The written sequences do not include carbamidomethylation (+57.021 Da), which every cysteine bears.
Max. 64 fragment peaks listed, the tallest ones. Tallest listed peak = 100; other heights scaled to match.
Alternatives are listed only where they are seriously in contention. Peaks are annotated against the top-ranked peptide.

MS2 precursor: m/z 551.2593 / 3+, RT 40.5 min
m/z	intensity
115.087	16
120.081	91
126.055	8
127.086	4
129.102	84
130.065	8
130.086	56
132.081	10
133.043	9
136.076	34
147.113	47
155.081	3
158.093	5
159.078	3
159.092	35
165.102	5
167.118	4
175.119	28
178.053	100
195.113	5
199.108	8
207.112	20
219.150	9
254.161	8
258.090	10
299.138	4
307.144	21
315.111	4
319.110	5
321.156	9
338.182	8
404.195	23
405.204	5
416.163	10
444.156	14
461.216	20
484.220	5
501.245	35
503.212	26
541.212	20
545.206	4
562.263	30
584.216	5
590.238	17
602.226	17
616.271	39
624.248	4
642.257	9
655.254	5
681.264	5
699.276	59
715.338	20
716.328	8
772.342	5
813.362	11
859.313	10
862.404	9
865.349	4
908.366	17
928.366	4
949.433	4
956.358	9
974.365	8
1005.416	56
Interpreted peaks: 175.119 y1 +R | 338.182 y2 +Y | 501.245 y3 +Y | 616.271 y4 +D | 715.338 y5 +V | 862.404 y6 +F | 949.433 y7 +S | 590.238 b6 | 158.093 y1-NH3 | 321.156 y2-NH3 | 484.220 y3-NH3 | 199.108 b2-NH3 | 772.342 b8-H2O | 120.081 F immonium | 136.076 Y immonium
Candidate: KSDGSDISFVDYYR [99%]
Mods: none; Molecular formula: C73H106N18O26; Calculated mass: 1650.7526 Da; Error: +2.1 ppm; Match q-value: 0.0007; Protein: Piwi-like protein 1 (XELAEV_18014073mg, A0A974DSV2); Taxon: Xenopus laevis; Measured neutral mass: 1650.756 Da

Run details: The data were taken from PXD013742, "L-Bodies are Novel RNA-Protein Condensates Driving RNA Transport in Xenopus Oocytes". Material from Xenopus laevis was analysed. Conditions of this sample: material: oocyte lysate, cross-linked, size-exclusion void-volume fractions; time: stage II oocyte. Proteolytic enzyme: trypsin. The mass spectrometer was Q Exactive.